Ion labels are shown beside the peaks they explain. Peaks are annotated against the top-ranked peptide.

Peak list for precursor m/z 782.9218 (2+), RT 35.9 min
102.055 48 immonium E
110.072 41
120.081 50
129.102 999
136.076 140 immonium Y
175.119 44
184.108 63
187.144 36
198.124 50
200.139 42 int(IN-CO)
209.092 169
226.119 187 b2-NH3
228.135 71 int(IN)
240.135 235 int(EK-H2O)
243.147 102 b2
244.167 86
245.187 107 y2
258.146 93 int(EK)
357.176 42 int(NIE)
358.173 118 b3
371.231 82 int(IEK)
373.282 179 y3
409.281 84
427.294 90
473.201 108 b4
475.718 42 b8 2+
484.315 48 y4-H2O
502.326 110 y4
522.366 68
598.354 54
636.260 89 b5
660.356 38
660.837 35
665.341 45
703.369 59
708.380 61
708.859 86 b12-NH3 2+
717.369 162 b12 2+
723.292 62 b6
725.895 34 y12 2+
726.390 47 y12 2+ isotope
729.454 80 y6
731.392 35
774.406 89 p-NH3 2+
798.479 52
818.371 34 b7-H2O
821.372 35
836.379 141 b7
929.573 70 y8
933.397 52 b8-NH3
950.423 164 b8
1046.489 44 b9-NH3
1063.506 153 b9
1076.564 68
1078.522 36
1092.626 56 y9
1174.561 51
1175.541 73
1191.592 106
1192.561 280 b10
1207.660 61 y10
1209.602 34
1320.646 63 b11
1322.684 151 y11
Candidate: NKDDYSINIEKLL (prob. 99%)
Mods: none; Chemical formula: C69H113N17O24; Precursor mass error: +9.3 ppm; Cleavages seen: 12 of 12; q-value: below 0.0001; Source protein: ATP-dependent dethiobiotin synthetase BioD (bioD, Q6LWY1); Residues: 178-190; Residues whose order the peaks leave open: none

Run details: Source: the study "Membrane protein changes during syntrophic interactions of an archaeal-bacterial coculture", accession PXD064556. Organisms in this study: Nitratidesulfovibrio vulgaris str. Hildenborough and Methanococcus maripaludis S2. The digesting enzyme was trypsin. Acquisition: HCD on Orbitrap Exploris 480.